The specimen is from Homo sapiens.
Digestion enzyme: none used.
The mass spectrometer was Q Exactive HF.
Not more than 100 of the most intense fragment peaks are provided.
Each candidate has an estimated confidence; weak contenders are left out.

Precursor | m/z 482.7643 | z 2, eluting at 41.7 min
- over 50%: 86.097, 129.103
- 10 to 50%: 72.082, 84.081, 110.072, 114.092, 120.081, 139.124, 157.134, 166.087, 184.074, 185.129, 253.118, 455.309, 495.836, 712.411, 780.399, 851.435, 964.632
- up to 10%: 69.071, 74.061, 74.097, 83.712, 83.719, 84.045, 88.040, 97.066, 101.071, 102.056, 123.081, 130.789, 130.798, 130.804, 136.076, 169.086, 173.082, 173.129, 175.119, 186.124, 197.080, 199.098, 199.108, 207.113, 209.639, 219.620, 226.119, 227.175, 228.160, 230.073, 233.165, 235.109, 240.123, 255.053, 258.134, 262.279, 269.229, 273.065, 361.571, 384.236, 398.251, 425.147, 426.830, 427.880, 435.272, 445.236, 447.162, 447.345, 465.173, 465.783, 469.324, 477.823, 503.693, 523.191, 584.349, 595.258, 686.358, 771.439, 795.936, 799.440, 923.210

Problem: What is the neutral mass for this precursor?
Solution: The expression (m/z − 1.00728) × 2 evaluates to 963.514 Da.

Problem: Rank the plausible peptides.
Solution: IAGRVSQSF
ID confidence: near certain, 99%

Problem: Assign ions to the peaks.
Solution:
72.08 imm. V
84.05 imm. Q-17
86.10 imm. L/I
101.07 imm. Q
120.08 imm. F
157.13 a2
166.09 y1
185.13 b2
235.11 y2-18
253.12 y2
384.24 internal AGRV
398.25 b4
584.35 b6
712.41 b7
780.40 y7
799.44 b8
851.44 y8